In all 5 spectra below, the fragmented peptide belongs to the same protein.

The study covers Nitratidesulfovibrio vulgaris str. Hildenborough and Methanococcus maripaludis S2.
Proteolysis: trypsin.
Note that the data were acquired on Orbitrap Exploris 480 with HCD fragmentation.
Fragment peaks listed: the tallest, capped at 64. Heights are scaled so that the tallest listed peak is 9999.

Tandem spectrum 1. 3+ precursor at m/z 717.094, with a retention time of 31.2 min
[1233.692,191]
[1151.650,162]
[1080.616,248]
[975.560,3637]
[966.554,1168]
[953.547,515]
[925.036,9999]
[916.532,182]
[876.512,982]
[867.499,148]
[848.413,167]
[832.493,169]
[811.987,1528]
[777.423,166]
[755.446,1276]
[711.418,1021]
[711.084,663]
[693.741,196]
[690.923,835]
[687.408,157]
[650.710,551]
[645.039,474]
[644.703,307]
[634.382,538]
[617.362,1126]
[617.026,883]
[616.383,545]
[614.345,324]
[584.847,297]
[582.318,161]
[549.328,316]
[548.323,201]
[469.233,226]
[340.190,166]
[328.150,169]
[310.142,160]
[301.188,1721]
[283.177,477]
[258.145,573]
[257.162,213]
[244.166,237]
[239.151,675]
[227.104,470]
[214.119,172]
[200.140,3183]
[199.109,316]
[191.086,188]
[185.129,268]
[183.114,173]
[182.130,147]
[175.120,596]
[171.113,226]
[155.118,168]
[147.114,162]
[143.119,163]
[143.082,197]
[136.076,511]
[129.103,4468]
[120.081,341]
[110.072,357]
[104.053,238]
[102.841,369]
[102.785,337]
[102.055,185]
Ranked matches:
* AKTPEIEIVAPIRDLNLTR, probability 0.90
Fragment annotation: 102.055 is imm. E; 143.119 is VA-CO internal; 171.113 is VA internal; 175.120 is y(1); 182.130 is b(2)-H2O; 183.114 is b(2)-NH3; 199.109 is TP internal; 200.140 is b(2); 227.104 is PE internal; 283.177 is b(3)-H2O; 301.188 is b(3); 310.142 is TPE-H2O internal; 328.150 is TPE internal; 340.190 is PEI internal; 469.233 is PEIE internal; 549.328 is y(9)++; 582.318 is PEIEI internal; 584.847 is y(10)++; 616.383 is y(5); 617.026 is y(16)+++; 617.362 is y(16)+++ M+1; 634.382 is y(11)++; 650.710 is y(17)+++; 690.923 is y(12)++; 711.084 is precursor-H2O+++; 711.418 is precursor-H2O+++ M+1; 755.446 is y(13)++; 811.987 is y(14)++; 867.499 is y(15)-H2O++; 876.512 is y(15)++; 925.036 is y(16)++; 966.554 is y(17)-H2O++; 975.560 is y(17)++; 1080.616 is y(9)-NH3; 1151.650 is y(10)-NH3

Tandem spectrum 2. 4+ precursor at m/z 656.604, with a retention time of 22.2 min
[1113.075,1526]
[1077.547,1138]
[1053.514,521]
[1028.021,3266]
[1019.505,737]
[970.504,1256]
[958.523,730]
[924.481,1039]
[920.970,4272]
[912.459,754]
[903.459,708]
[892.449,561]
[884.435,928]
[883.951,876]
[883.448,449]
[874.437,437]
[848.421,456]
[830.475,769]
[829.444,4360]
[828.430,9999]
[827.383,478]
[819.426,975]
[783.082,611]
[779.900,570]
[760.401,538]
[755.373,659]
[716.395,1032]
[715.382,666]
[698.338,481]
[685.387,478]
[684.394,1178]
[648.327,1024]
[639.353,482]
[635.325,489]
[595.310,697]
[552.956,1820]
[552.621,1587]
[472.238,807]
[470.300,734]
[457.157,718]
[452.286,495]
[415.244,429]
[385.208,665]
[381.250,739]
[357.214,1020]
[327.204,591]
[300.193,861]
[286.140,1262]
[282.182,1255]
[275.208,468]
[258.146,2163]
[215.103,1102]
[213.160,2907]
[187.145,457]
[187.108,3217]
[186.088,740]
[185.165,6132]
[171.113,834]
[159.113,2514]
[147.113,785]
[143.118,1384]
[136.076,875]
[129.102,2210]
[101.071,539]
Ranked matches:
* VISVAVDVGQPEDDLKEPEEKAKK, probability 0.99
Fragment annotation: 101.071 is imm. Q; 129.102 is y(1)-H2O; 143.118 is VA-CO internal; 147.113 is y(1); 159.113 is SV-CO internal; 171.113 is VA internal; 185.165 is a(2); 186.088 is GQ internal; 187.108 is SV internal; 213.160 is b(2); 215.103 is VD internal; 258.146 is KE internal; 275.208 is y(2); 282.182 is b(3)-H2O; 286.140 is AVD internal; 300.193 is b(3); 357.214 is DLK internal; 381.250 is b(4)-H2O; 385.208 is VAVD internal; 415.244 is y(7)++; 452.286 is b(5)-H2O; 457.157 is PEDD internal; 470.300 is b(5); 472.238 is DDLK internal; 552.621 is y(14)+++; 552.956 is y(14)+++ M+1; 595.310 is y(15)+++; 684.394 is b(7); 698.338 is PEDDLK internal; 715.382 is y(12)++; 779.900 is y(13)++; 819.426 is y(14)-H2O++; 828.430 is y(14)++; 883.448 is y(15)-H2O++; 883.951 is y(15)-NH3++; 912.459 is y(16)-NH3++; 920.970 is y(16)++; 958.523 is y(8); 970.504 is y(17)++; 1019.505 is y(18)-NH3++; 1028.021 is y(18)++; 1077.547 is y(19)++; 1113.075 is y(20)++

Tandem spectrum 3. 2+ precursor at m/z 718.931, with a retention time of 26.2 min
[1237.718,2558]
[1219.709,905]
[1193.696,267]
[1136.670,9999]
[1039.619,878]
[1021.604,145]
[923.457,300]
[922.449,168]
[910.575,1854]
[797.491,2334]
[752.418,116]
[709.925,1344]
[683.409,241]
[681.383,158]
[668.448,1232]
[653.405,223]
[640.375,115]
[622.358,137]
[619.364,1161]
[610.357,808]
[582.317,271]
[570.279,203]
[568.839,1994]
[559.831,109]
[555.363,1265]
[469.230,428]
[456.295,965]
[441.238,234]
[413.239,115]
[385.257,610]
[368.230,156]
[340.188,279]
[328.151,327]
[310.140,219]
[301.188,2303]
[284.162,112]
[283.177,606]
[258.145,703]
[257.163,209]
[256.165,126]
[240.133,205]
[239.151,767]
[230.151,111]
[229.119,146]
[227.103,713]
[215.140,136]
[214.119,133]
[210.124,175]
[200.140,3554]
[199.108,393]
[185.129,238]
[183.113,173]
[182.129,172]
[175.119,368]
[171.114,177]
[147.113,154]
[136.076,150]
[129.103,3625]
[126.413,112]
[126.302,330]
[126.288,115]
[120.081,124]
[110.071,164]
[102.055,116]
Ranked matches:
* AKTPEIEIVAPIR, probability 0.99
Fragment annotation: 102.055 is imm. E; 171.114 is VA internal; 175.119 is y(1); 182.129 is b(2)-H2O; 183.113 is b(2)-NH3; 199.108 is TP internal; 200.140 is b(2); 227.103 is PE internal; 230.151 is KT internal; 283.177 is b(3)-H2O; 284.162 is b(3)-NH3; 301.188 is b(3); 310.140 is TPE-H2O internal; 328.151 is TPE internal; 340.188 is PEI internal; 368.230 is y(3)-NH3; 385.257 is y(3); 413.239 is EIVA internal; 441.238 is TPEI internal; 456.295 is y(4); 469.230 is PEIE internal; 555.363 is y(5); 559.831 is y(10)-H2O++; 568.839 is y(10)++; 582.317 is PEIEI internal; 610.357 is y(11)-H2O++; 619.364 is y(11)++; 622.358 is b(6)-H2O; 668.448 is y(6); 681.383 is PEIEIV internal; 683.409 is y(12)++; 709.925 is precursor-H2O++; 797.491 is y(7); 910.575 is y(8); 1021.604 is y(9)-H2O; 1039.619 is y(9); 1136.670 is y(10); 1219.709 is y(11)-H2O; 1237.718 is y(11)

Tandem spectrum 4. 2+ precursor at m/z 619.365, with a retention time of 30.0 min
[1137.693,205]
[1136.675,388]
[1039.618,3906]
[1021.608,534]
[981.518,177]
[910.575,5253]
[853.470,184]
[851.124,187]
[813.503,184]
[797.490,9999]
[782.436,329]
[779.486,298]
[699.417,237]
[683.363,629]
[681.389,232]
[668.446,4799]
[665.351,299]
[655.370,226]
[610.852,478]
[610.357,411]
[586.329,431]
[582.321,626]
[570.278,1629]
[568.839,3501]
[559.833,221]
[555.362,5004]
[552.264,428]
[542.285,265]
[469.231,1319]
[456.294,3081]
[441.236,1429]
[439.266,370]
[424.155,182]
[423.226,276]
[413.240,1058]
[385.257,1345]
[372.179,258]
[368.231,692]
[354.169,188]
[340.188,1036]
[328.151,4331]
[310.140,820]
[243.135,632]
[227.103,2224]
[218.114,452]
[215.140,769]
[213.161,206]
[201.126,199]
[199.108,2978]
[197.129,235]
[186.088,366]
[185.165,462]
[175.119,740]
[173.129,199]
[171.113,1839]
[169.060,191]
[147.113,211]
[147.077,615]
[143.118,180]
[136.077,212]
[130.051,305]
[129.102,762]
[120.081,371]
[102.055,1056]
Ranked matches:
* TPEIEIVAPIR, probability 0.99
Fragment annotation: 102.055 is imm. E; 171.113 is a(2); 175.119 is y(1); 185.165 is IV-CO internal; 199.108 is b(2); 213.161 is IV internal; 215.140 is EI-CO internal; 227.103 is PE internal; 243.135 is EI internal; 310.140 is b(3)-H2O; 328.151 is b(3); 340.188 is PEI internal; 354.169 is EIE-H2O internal; 368.231 is y(3)-NH3; 372.179 is EIE internal; 385.257 is y(3); 413.240 is a(4); 423.226 is b(4)-H2O; 439.266 is y(4)-NH3; 441.236 is b(4); 456.294 is y(4); 469.231 is PEIE internal; 542.285 is a(5); 552.264 is b(5)-H2O; 555.362 is y(5); 559.833 is y(10)-H2O++; 568.839 is y(10)++; 570.278 is b(5); 610.357 is precursor-H2O++; 610.852 is precursor-NH3++; 655.370 is a(6); 665.351 is b(6)-H2O; 668.446 is y(6); 681.389 is PEIEIV internal; 683.363 is b(6); 779.486 is y(7)-H2O; 782.436 is b(7); 797.490 is y(7); 853.470 is b(8); 910.575 is y(8); 1021.608 is y(9)-H2O; 1039.618 is y(9); 1136.675 is y(10)

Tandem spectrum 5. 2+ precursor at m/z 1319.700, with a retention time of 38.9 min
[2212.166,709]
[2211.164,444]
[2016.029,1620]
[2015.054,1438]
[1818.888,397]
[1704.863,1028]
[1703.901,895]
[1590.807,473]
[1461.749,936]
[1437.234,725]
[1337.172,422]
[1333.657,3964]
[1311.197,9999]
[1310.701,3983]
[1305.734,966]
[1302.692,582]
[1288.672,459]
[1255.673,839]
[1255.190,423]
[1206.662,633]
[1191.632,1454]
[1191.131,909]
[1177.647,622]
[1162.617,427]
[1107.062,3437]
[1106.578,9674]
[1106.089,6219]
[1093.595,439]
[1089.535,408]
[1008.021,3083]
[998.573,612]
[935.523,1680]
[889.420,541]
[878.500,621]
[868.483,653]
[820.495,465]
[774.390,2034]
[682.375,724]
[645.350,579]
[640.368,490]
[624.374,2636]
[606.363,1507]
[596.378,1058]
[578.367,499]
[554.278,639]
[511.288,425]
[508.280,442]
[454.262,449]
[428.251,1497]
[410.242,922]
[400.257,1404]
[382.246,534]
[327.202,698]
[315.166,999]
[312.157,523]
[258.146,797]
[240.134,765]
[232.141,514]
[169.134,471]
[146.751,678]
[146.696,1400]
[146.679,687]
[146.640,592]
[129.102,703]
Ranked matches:
* EKGIPVPVDLEKPFSIDENLWGR, probability 0.99
Fragment annotation: 232.141 is y(2); 240.134 is b(2)-H2O; 258.146 is b(2); 312.157 is PVD internal; 315.166 is b(3); 400.257 is a(4); 410.242 is b(4)-H2O; 428.251 is b(4); 508.280 is b(5)-NH3; 596.378 is a(6); 606.363 is b(6)-H2O; 624.374 is b(6); 645.350 is y(5); 682.375 is PVDLEK internal; 774.390 is y(6); 820.495 is b(8); 889.420 is y(7); 935.523 is b(9); 1008.021 is y(17)++; 1089.535 is y(9); 1106.089 is y(19)++; 1162.617 is y(20)++; 1177.647 is b(11); 1191.131 is y(21)++; 1191.632 is y(21)++ M+1; 1255.190 is y(22)++; 1305.734 is b(12); 1310.701 is precursor-H2O++; 1311.197 is precursor-NH3++; 1333.657 is y(11); 1461.749 is y(12); 1590.807 is y(13); 1703.901 is y(14); 1818.888 is y(15); 2015.054 is y(17); 2211.164 is y(19); 2212.166 is y(19) M+1

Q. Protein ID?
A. Argininosuccinate synthase (argG, P61527, Methanococcus maripaludis).

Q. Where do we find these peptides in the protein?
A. VISVAVDVGQPEDDLKEPEEKAKK (31-54), AKTPEIEIVAPIR (134-146), AKTPEIEIVAPIRDLNLTR (134-152), TPEIEIVAPIR (136-146), EKGIPVPVDLEKPFSIDENLWGR (161-183).

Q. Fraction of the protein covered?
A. They account for 66 of the protein's 397 residues (17%).